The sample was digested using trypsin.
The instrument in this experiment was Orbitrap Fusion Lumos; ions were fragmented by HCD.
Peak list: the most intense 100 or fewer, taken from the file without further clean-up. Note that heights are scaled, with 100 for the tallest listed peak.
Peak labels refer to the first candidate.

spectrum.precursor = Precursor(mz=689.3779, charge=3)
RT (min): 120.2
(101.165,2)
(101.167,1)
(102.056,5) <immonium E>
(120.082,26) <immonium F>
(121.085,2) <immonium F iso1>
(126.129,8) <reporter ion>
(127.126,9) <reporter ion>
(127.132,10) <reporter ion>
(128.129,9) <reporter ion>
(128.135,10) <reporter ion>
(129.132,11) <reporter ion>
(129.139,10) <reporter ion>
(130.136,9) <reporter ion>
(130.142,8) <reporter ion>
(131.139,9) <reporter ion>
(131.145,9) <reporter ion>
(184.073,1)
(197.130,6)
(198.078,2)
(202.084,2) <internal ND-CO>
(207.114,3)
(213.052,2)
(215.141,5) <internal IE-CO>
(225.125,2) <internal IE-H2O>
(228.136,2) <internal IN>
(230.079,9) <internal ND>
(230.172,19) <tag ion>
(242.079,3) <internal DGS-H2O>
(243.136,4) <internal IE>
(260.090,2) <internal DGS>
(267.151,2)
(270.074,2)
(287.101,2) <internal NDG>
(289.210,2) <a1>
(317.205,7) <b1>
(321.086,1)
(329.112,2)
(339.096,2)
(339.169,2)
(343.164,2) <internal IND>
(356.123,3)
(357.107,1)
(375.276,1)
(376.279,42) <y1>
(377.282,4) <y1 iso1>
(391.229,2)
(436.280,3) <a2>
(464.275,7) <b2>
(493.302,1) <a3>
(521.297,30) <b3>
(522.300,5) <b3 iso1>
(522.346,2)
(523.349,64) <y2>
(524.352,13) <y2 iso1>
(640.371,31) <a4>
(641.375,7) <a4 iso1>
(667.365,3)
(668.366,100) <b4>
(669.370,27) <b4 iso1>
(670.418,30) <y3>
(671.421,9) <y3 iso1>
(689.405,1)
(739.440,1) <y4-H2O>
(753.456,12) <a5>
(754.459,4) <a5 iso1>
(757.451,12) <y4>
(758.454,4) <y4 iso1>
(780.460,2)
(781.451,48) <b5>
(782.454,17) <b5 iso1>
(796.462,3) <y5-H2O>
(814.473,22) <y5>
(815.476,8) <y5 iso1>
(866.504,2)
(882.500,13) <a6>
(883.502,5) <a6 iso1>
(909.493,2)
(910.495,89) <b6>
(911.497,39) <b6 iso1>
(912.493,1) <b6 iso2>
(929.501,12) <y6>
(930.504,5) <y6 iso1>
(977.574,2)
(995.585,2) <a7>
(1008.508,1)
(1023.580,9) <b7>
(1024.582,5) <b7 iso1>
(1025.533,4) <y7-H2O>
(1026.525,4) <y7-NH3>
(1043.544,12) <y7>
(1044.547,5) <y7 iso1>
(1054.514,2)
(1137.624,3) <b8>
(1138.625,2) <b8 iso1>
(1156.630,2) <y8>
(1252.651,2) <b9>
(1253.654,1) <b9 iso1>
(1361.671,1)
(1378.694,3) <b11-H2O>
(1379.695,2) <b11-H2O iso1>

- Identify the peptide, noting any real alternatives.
  [+229.1629]-SFGFIEINDGSFFK[+229.1629]
Probability: 0.99

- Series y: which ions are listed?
  y1, y2, y3, y4, y5, y6, y7 and y8.

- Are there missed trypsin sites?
  No, none.